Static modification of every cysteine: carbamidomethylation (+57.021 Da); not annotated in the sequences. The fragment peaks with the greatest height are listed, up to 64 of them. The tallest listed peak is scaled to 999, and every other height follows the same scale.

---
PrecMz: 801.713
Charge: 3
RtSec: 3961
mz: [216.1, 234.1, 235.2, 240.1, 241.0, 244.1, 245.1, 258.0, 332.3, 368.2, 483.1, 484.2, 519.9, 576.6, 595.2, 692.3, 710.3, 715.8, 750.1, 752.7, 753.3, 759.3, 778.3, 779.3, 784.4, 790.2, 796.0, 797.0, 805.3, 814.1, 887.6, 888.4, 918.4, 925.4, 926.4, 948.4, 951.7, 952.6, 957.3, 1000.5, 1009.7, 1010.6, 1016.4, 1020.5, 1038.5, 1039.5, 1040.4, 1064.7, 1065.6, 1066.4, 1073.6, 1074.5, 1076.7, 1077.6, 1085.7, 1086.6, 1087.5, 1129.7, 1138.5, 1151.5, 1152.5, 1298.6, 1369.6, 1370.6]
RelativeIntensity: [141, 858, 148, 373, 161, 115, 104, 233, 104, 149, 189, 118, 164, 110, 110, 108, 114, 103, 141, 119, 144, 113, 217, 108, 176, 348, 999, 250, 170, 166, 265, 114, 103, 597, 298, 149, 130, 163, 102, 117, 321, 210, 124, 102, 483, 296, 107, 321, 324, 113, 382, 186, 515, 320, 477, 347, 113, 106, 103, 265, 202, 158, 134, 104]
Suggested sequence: EQQDEFKEAFLLFDRTGDSK
Reliability: 90%
Lower-ranked matches: none
Modified residues: none
Formula: C106H159N27O37
Calculated mass: 2402.1390 Da
Intensity explained: 63%
Backbone bonds with an ion: 13 of 19
Precursor neutral mass: 2402.117 Da
Matched peaks: 216.1 = y2-18, 234.1 = y2, 240.1 = b2-18, 258.0 = b2, 332.3 = y6(2+), 368.2 = b3-18, 483.1 = b4-18, 519.9 = y9(2+), 576.6 = y10(2+), 750.1 = y13(2+), 759.3 = b6-18, 778.3 = y7, 779.3 = y7 iso1, 796.0 = precursor-18(3+), 814.1 = y14(2+), 887.6 = y15(2+), 925.4 = y8, 926.4 = y8 iso1, 1000.5 = y17-18(2+), 1009.7 = y17(2+), 1016.4 = b8-18, 1020.5 = y9-18, 1038.5 = y9, 1039.5 = y9 iso1, 1073.6 = y18(2+), 1076.7 = b18-18(2+), 1085.7 = b18(2+), 1151.5 = y10, 1152.5 = y10 iso1, 1298.6 = y11, 1369.6 = y12, 1370.6 = y12 iso1

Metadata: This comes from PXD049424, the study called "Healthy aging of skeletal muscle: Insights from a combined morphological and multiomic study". Organism(s): Homo sapiens. Sample conditions: material: skeletal muscle biopsy; clinical group: healthy (no neuromuscular disorder); extract: whole tissue protein lysate, tryptic digest. Protein digestion was performed with trypsin. The instrument was Orbitrap Fusion Lumos, and the fragmentation method was HCD. Fragment tolerance: 0.5 m/z.